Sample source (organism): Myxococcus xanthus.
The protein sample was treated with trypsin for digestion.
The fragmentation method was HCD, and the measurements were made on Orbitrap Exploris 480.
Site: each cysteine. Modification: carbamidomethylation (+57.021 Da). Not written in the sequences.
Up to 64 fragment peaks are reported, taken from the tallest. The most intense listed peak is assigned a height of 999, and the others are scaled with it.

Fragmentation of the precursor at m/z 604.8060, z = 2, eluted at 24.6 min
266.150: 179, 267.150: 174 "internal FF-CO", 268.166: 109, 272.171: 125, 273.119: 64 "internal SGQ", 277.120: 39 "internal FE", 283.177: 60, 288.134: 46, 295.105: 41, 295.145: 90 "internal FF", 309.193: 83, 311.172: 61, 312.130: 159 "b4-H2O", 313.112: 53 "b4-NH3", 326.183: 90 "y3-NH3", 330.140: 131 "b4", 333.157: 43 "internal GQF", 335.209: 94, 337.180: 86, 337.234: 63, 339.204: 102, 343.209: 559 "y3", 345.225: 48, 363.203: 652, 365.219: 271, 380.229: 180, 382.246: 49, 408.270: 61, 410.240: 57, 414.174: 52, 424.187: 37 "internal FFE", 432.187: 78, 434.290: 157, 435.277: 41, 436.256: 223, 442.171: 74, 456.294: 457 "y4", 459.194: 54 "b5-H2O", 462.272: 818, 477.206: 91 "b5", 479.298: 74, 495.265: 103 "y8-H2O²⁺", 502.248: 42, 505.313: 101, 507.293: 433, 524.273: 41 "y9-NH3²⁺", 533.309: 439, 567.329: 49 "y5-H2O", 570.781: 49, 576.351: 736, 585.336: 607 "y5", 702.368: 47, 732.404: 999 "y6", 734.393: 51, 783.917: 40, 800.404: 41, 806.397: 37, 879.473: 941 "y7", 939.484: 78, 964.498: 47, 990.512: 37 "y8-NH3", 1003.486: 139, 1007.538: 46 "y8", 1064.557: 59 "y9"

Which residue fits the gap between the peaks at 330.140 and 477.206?
Gap 147.066: phenylalanine (F), residue mass 147.068.

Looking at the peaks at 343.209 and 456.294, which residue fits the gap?
Difference 113.085, in line with leucine or isoleucine (L/I) (residue mass 113.084).

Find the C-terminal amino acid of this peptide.
R = arginine.

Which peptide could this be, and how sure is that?
GSGQFFELPAR
Conf.: 0.99
Other possibilities: none in contention

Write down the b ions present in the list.
b4 and b5.

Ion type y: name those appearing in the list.
y3, y4, y5, y6, y7, y8 and y9.